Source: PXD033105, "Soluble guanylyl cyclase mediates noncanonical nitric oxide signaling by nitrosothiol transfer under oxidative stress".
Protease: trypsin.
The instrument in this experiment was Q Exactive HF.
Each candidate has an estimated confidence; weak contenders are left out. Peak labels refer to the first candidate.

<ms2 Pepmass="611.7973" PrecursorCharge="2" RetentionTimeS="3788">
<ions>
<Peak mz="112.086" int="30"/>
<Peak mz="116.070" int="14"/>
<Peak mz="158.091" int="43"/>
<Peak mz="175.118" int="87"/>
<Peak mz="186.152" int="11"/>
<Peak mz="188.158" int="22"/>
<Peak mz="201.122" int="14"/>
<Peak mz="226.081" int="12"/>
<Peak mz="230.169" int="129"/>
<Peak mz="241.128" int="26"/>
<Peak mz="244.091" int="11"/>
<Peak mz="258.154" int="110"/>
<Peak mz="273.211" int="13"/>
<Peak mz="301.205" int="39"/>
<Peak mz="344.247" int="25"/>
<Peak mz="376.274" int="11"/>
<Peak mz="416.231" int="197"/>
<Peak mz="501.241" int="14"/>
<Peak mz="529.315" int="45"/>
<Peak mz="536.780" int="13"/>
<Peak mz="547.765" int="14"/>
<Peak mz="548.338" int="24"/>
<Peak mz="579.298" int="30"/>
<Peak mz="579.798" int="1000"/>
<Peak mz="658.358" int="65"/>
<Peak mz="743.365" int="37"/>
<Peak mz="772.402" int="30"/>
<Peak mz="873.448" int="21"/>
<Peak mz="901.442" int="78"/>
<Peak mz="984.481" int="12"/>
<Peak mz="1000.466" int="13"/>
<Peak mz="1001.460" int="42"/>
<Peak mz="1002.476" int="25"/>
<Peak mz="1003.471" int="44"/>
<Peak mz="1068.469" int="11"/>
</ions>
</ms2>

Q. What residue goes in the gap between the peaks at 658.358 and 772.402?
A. Here the gap is 114.044, a match for asparagine (N) with its residue mass of 114.043.

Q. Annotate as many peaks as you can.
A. 175.118 (y1 +R), 301.205 (b1 +[TMT6plex]-A), 416.231 (b2 +D), 529.315 (b3 +L), 658.358 (b4 +E), 772.402 (b5 +N), 901.442 (b6 +E), 158.091 (y1-NH3), 258.154 (y2-CH4SO), 501.241 (y4-CH4SO), 743.365 (y6-CH4SO), 984.481 (b7-CH4SO), 273.211 (a1), 873.448 (a6), 579.798 (precursor-CH4SO^2+), 112.086 (imm R-NH3), 230.169 (tag ion)

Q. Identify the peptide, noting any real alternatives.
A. [TMT6plex]-ADLENEM[Oxidation]R, probability 99%

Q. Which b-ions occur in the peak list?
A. b1, b2, b3, b4, b5 and b6.

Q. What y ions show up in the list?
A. y1.